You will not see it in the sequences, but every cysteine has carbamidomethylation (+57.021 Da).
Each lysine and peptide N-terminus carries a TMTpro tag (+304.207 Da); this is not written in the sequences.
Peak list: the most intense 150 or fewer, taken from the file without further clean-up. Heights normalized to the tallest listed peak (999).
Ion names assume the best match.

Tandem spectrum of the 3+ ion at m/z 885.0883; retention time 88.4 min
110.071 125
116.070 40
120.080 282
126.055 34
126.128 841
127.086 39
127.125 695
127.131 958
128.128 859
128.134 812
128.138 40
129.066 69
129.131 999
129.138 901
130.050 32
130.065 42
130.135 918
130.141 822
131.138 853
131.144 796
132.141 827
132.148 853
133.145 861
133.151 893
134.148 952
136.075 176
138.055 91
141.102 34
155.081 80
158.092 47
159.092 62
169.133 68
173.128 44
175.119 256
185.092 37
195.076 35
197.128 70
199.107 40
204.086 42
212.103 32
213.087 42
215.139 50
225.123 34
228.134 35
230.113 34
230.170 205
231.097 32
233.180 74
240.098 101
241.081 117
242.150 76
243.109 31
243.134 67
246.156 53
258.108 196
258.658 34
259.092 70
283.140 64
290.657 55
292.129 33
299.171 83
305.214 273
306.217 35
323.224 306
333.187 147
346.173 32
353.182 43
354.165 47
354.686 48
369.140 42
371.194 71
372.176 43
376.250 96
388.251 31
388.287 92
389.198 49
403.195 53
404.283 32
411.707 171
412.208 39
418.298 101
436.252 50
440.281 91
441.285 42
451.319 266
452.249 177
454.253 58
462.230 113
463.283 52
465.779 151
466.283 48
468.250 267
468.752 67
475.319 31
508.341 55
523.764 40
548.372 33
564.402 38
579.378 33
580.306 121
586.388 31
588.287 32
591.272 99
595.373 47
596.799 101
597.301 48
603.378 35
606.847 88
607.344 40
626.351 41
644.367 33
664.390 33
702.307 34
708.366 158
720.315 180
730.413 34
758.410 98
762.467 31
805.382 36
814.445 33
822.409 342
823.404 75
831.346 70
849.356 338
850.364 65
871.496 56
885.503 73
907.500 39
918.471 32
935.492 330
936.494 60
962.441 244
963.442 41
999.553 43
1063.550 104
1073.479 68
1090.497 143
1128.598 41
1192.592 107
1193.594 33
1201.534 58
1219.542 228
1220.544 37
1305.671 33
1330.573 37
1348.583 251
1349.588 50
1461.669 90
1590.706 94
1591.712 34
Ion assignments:
175.119 → y1 +R
246.156 → y2 +A
333.187 → y3 +S
462.230 → y4 +E
591.272 → y5 +E
720.315 → y6 +E
849.356 → y7 +E
962.441 → y8 +L
1090.497 → y9 +Q
1219.542 → y10 +E
1348.583 → y11 +E
1461.669 → y12 +L
1590.706 → y13 +E
452.249 → b1 +M[Oxidation]
580.306 → b2 +Q
708.366 → b3 +Q
822.409 → b4 +N
935.492 → b5 +I
1063.550 → b6 +Q
1192.592 → b7 +E
1305.671 → b8 +L
158.092 → y1-NH3
702.307 → y6-H2O
831.346 → y7-H2O
1073.479 → y9-NH3
1201.534 → y10-H2O
1330.573 → y11-H2O
644.367 → b3-CH4SO
758.410 → b4-CH4SO
805.382 → b4-NH3
871.496 → b5-CH4SO
918.471 → b5-NH3
999.553 → b6-CH4SO
1128.598 → b7-CH4SO
907.500 → a5
215.139 → int EL-CO
225.123 → int EL-H2O
228.134 → int NI
230.113 → int QE-CO
231.097 → int EE-CO
240.098 → int QE-H2O
241.081 → int EE-H2O
242.150 → int IQ
243.109 → int QN
243.134 → int EL
258.108 → int QE
259.092 → int EE
353.182 → int IQE-H2O
354.165 → int ELE-H2O
371.194 → int IQE
372.176 → int ELE
305.214 → intact tag
126.128 → tag reporter
127.125 → tag reporter
127.131 → tag reporter
128.128 → tag reporter
128.134 → tag reporter
128.138 → tag reporter
129.131 → tag reporter
129.138 → tag reporter
130.135 → tag reporter
130.141 → tag reporter
131.138 → tag reporter
131.144 → tag reporter
132.141 → tag reporter
132.148 → tag reporter
133.145 → tag reporter
133.151 → tag reporter
134.148 → tag reporter
306.217 → intact tag M+1
850.364 → y7 M+1
936.494 → b5 M+1
963.442 → y8 M+1
1193.594 → b7 M+1
1220.544 → y10 M+1
1349.588 → y11 M+1
1591.712 → y13 M+1
Sequences that fit:
1) M[Oxidation]QQNIQELEEQLEEEESAR	firm
Mods: oxidation on M1
Calculated monoisotopic mass: 2652.2509 Da
Matched intensity: 79%
Bond coverage: 18 of 18
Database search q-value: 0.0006
Protein match: Myosin-9 (MYH9, P35579)
Residues: 941-959
Organism: Homo sapiens

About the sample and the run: The sample originates from Homo sapiens. Peptides were generated by digestion with trypsin. Instrument: Orbitrap Exploris 480, HCD.